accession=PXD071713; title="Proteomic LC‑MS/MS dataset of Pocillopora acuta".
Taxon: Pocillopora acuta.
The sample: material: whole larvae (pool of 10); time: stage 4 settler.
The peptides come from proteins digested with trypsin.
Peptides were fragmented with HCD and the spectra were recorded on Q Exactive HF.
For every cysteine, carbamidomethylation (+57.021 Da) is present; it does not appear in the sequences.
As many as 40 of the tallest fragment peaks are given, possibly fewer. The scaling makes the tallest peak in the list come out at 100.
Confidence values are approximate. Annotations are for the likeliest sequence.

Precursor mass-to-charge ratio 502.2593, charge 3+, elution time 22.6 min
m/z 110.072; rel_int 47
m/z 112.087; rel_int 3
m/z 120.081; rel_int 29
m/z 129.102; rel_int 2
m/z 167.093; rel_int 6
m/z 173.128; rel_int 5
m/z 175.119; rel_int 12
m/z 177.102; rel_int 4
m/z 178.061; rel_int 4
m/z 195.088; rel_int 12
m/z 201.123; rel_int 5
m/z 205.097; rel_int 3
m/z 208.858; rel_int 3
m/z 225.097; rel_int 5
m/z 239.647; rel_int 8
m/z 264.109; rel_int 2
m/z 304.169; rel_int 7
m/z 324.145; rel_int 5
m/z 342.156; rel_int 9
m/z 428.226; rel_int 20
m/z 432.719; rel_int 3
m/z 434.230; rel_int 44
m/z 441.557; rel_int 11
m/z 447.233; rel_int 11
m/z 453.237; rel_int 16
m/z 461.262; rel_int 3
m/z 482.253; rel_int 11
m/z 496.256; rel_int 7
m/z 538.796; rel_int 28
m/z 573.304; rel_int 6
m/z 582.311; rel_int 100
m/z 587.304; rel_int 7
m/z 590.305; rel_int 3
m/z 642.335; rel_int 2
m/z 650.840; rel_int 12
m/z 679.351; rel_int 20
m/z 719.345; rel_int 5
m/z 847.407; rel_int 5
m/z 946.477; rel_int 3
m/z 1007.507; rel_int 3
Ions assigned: Imm-H = 110.072, Imm-R-NH3 = 112.087, Imm-F = 120.081, internal GH-CO = 167.093, internal SL-CO = 173.128, y1 = 175.119, a2 = 177.102, internal GH = 195.088, internal SL = 201.123, b2 = 205.097, internal HS = 225.097, y3²⁺ = 239.647, y4²⁺ = 304.169, b3-H2O = 324.145, b3 = 342.156, y6²⁺ = 432.719, y10³⁺ = 434.230, y11³⁺ = 453.237, y3-NH3 = 461.262, y7²⁺ = 482.253, parent-H2O³⁺ = 496.256, y8²⁺ = 538.796, y9-H2O²⁺ = 573.304, y9²⁺ = 582.311, y4-NH3 = 590.305, y10²⁺ = 650.840, y11²⁺ = 679.351, y5-NH3 = 719.345, y6-NH3 = 847.407, y7-NH3 = 946.477
Interpretation: FGHSLVQEEFRR, probability 99%
Mods: none; Formula: C67H101N21O19; Backbone bonds with an ion: 9 of 11; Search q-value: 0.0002; Source protein: Peroxidase (PMEA_00003783, A0AAU9WDK4); Residues: 511-522; Precursor neutral mass: 1503.756 Da